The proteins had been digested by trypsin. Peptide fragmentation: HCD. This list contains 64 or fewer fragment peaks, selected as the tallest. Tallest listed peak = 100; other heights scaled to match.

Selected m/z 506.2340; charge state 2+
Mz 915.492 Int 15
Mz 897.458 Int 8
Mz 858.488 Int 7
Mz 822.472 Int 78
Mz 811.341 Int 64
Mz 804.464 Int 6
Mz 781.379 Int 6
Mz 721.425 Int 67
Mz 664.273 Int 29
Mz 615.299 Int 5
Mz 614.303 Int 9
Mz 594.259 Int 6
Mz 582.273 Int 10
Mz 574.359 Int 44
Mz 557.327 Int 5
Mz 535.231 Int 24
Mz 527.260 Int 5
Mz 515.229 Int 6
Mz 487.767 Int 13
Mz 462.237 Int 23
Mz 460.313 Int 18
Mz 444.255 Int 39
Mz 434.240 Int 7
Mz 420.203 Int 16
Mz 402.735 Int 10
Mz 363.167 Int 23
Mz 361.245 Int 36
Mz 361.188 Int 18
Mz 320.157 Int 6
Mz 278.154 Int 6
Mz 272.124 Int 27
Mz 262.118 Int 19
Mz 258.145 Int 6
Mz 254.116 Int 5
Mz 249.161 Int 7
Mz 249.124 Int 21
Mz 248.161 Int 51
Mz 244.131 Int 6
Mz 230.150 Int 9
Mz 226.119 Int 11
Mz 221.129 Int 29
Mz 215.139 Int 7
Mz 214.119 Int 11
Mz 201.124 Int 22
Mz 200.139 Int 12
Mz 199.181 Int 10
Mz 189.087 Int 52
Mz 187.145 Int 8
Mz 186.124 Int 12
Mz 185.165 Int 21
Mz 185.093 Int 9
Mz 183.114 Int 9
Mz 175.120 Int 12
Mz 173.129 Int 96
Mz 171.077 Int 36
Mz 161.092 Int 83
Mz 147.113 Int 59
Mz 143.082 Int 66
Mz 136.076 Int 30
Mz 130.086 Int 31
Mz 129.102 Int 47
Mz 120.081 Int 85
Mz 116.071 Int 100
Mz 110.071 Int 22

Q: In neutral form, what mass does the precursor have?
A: It is 1010.453 Da, since (m/z − 1.00728) × 2 gives that value.

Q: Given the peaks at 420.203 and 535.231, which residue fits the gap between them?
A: A residue mass of 115.027, that of aspartate (D), matches the observed gap of 115.028.

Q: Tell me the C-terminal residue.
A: Arginine, i.e. R.

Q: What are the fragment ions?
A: y1 175.120, y3 420.203, y4 535.231, y5 664.273, y6 811.341, b2 201.124, b2-H2O 183.114, a2 173.129, imm. F 120.081

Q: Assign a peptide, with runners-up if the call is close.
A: SLFEDMNR (prob. 99%)

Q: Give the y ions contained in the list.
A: y1, y3, y4, y5 and y6.

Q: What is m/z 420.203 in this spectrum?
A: m/z 420.203: y3, the last 3 residues (MNR), charge 1+.

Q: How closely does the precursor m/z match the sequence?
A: The calculated m/z comes out at 506.2318, for an error of +4.3 ppm.